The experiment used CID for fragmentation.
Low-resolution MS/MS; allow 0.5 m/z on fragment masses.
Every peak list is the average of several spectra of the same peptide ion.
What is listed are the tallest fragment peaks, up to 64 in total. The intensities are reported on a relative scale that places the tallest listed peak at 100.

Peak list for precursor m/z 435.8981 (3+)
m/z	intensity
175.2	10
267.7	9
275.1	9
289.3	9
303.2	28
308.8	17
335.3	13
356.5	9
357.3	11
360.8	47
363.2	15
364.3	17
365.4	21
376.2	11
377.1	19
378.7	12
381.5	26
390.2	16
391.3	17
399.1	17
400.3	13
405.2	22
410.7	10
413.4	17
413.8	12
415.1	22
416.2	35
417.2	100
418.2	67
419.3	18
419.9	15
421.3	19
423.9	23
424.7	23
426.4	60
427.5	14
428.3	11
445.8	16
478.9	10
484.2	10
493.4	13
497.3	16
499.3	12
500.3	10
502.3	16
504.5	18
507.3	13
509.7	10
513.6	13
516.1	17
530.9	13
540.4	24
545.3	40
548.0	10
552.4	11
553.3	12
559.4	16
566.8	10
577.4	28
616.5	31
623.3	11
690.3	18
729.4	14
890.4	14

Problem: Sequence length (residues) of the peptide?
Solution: The peptide is 11 residues long.

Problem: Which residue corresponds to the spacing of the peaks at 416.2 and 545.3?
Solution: The residue mass of glutamate (E) is 129.0, which matches the gap of 129.1.

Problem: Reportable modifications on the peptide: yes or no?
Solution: No, nothing to report.

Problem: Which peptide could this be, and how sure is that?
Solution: DFNTVLAELQR, confident, 99%

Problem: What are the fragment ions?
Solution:
- 175.2: y1
- 289.3: b5++
- 303.2: y2
- 308.8: y5++
- 365.4: y6++
- 377.1: b3
- 416.2: y3
- 445.8: b8++
- 502.3: b9++
- 545.3: y4
- 616.5: y5
- 690.3: b6
- 729.4: y6
- 890.4: b8

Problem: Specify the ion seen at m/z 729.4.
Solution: At m/z 729.4 the ion is y6, which denotes the last 6 residues (LAELQR), charge 1+.

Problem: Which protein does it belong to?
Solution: Syntaxin pep12 (pep12, O94651), residues 96 to 106.